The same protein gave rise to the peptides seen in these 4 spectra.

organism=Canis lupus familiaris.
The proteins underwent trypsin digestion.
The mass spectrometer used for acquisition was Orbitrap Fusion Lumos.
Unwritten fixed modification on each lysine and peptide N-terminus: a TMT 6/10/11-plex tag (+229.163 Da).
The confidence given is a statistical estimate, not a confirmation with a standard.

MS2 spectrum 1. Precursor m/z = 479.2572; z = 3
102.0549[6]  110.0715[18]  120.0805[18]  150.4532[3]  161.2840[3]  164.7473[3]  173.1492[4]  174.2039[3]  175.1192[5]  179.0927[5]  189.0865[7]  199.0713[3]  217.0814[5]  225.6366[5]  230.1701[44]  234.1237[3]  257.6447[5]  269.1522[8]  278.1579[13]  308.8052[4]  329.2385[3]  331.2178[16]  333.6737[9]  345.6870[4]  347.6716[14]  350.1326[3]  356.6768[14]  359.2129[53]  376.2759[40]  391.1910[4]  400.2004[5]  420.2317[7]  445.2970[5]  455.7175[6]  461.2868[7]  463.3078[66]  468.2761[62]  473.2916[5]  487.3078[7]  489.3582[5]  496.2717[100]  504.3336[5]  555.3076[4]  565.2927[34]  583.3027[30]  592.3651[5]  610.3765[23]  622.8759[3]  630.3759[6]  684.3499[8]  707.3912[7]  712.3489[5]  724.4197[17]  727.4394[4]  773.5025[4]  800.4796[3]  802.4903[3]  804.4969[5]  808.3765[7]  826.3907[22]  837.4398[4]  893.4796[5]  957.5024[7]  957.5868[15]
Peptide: EHSENFSK - almost certain
Interpreted peaks: 102.05 -> E immonium, 110.07 -> H immonium, 120.08 -> F immonium, 189.09 -> internal-SE-CO, 199.07 -> internal-SE-H2O, 217.08 -> internal-SE, 230.17 -> tag ion, 331.22 -> a1, 347.67 -> b4-H2O 2+, 356.68 -> b4 2+, 359.21 -> b1, 376.28 -> y1, 445.30 -> y2-H2O, 463.31 -> y2, 468.28 -> a2, 496.27 -> b2, 555.31 -> a3, 565.29 -> b3-H2O, 583.30 -> b3, 592.37 -> y3-H2O, 610.38 -> y3, 684.35 -> a4, 707.39 -> y4-NH3, 712.35 -> b4, 724.42 -> y4, 808.38 -> b5-H2O, 826.39 -> b5

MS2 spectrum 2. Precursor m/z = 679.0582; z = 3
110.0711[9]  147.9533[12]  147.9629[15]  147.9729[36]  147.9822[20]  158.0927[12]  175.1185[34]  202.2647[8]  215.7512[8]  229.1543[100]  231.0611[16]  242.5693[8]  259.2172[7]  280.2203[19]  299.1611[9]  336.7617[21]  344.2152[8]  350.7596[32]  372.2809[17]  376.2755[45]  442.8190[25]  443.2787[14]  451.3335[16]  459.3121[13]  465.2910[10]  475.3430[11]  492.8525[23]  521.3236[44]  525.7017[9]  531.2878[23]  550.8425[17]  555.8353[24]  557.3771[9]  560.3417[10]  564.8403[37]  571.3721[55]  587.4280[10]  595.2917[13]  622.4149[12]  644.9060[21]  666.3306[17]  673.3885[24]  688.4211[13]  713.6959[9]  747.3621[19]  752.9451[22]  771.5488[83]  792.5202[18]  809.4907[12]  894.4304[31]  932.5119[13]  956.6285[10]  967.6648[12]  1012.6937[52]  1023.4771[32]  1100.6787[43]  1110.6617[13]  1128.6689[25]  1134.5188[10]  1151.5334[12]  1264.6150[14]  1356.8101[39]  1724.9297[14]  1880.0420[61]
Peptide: KLALQEFSELNER - almost certain
Interpreted peaks: 158.09 -> y1-NH3, 175.12 -> y1, 350.76 -> b2 2+, 442.82 -> b4 2+, 531.29 -> y4, 571.37 -> b6 2+, 587.43 -> b1, 644.91 -> b7 2+, 673.39 -> precursor-NH3 3+, 688.42 -> b8 2+, 747.36 -> y6, 752.95 -> b9 2+, 771.55 -> b3, 809.49 -> b10 2+, 894.43 -> y7, 1012.69 -> b5, 1023.48 -> y8, 1151.53 -> y9, 1264.62 -> y10

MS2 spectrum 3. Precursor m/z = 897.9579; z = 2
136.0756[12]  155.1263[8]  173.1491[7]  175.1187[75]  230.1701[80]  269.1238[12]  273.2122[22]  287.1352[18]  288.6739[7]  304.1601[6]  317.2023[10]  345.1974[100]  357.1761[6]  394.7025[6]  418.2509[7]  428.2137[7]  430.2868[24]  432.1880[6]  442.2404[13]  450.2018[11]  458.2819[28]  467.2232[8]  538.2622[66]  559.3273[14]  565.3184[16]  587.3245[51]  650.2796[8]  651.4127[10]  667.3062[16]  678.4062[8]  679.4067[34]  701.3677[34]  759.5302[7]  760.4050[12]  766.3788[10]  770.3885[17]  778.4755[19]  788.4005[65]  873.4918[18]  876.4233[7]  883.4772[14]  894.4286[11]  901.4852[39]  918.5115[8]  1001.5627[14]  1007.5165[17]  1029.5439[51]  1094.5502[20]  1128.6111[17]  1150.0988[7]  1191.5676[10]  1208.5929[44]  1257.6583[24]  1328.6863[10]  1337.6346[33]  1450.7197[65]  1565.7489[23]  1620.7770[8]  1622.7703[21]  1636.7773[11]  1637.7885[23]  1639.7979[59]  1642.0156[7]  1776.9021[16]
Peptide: DLENSLQVEAYER - almost certain
Interpreted peaks: 136.08 -> Y immonium, 175.12 -> y1, 230.17 -> tag ion, 287.14 -> y2-NH3, 304.16 -> y2, 317.20 -> a1, 345.20 -> b1, 357.18 -> internal-LEN, 428.21 -> internal-QVEA, 430.29 -> a2, 450.20 -> y3-NH3, 458.28 -> b2, 467.22 -> y3, 538.26 -> y4, 559.33 -> a3, 587.32 -> b3, 650.28 -> y5-NH3, 667.31 -> y5, 701.37 -> b4, 760.41 -> a5, 766.38 -> y6, 770.39 -> b5-H2O, 788.40 -> b5, 873.49 -> a6, 876.42 -> y7-H2O, 883.48 -> b6-H2O, 894.43 -> y7, 901.49 -> b6, 1007.52 -> y8, 1029.54 -> b7, 1094.55 -> y9, 1128.61 -> b8, 1191.57 -> y10-NH3, 1208.59 -> y10, 1257.66 -> b9, 1328.69 -> b10, 1337.63 -> y11, 1450.72 -> y12

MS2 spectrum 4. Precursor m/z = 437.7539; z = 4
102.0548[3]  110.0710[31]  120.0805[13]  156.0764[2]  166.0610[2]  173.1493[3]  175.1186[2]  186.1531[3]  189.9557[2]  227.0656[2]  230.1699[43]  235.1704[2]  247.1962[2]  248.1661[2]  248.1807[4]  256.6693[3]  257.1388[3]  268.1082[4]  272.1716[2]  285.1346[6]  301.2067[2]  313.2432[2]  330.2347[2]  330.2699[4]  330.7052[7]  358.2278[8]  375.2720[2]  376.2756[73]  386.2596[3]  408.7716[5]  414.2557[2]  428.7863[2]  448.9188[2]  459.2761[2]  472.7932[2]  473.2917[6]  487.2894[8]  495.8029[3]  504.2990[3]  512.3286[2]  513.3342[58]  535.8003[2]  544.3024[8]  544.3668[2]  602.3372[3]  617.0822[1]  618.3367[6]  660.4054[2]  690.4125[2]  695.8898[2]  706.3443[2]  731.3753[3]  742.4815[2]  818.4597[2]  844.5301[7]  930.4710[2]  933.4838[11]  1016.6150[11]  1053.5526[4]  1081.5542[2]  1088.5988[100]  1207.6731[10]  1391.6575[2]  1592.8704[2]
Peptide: QEKEDFHK - almost certain
Interpreted peaks: 102.05 -> E immonium, 110.07 -> H immonium, 120.08 -> F immonium, 230.17 -> tag ion, 257.14 -> internal-FH-CO, 285.13 -> internal-FH, 330.23 -> a1, 330.71 -> y3 2+, 358.23 -> b1, 376.28 -> y1, 414.26 -> b3-NH3 2+, 459.28 -> a2, 487.29 -> b4 2+, 513.33 -> y2, 535.80 -> b5-H2O 2+, 602.34 -> internal-KED, 618.34 -> b6 2+, 660.41 -> y3, 695.89 -> y7 2+, 731.38 -> internal-EKED, 844.53 -> b3, 1088.60 -> b5

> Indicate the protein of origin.
Serine/threonine-protein kinase MRCK beta (CDC42BPB, A0A8C0S663).